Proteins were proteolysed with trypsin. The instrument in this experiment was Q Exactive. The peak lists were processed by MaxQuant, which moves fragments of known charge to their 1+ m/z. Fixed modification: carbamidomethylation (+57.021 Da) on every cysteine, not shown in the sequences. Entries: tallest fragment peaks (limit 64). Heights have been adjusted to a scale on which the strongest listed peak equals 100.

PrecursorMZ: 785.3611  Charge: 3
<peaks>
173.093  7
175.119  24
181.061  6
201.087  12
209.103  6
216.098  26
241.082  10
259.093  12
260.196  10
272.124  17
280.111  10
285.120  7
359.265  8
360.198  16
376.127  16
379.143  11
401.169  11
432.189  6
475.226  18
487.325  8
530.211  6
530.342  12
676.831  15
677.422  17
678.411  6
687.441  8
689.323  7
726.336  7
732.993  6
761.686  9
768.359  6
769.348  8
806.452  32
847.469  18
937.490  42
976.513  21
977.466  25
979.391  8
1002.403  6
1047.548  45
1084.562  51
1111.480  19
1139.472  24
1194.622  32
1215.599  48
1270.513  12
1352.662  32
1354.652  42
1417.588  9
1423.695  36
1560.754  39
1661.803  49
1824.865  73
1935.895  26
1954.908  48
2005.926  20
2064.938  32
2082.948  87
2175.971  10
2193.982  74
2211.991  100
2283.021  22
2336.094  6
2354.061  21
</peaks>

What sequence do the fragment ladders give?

The precursor ion (m/z 785.3611, charge 3+) has a neutral mass of 2353.061 Da.

y-ion ladder, read starting at the C-terminus, from H2O plus a proton (19.018):
y1 175.119: +156.101 = R
y ion 530.342: +355.223 = a gap, left open
y ion 806.452: +276.110 = a gap that could be E + F
y ion 937.490: +131.038 = M
y ion 1084.562: +147.072 = F
y ion 1215.599: +131.037 = M
y ion 1352.662: +137.063 = H
y ion 1423.695: +71.033 = A
y ion 1560.754: +137.059 = H
y ion 1661.803: +101.049 = T
y ion 1824.865: +163.062 = Y
y ion 2082.948: +258.083 = tentatively E + E
y ion 2211.991: +129.043 = E
y ion 2283.021: +71.030 = A
Intact peptide (MH+) less the final y ion: 71.05 = A

b series read N-terminus first; origin at a proton (1.007):
b ion 272.124: +271.117 = a gap that could be D + R
b ion 401.169: +129.045 = E
b ion 530.211: +129.042 = E
b ion 1139.472: +609.261 = a gap, left open
b ion 1270.513: +131.041 = M
b ion 1417.588: +147.075 = F

Combined: AAEEEYTHAHMFM[gap 276.110][gap 355.223]R. These steps give only the mass of each gap.

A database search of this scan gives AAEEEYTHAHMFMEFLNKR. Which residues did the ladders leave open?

276.110: EF, 276.111 by calculation
355.223: LNK, 355.222 by calculation
The whole peptide comes to 2353.062 Da, against 2353.061 measured.

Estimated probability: 0.99
Assignments:
* 2211.991 = y17
* 2082.948 = y16
* 2193.982 = y17-H2O
* 1824.865 = y14
* 1084.562 = y8
* 1661.803 = y13
* 1215.599 = y9
* 937.490 = y7
* 1560.754 = y12
* 1423.695 = y11
* 806.452 = y6
* 1352.662 = y10
* 2064.938 = y16-H2O
* 1935.895 = y15-H2O
* 977.466 = y15^2+
* 175.119 = y1
* 1139.472 = b10
* 2283.021 = y18
* 2354.061 = p
* 1111.480 = a10
* 272.124 = b3
* 676.831 = y10^2+
* 1270.513 = b11
* 259.093 = int(EE)
* 201.087 = int(AE)
* 530.342 = y4
* 401.169 = b4
* 241.082 = int(EE-H2O)
* 1417.588 = b12
* 761.686 = y18^3+
* 173.093 = int(AE-CO)
* 530.211 = b5
* 209.103 = int(HA)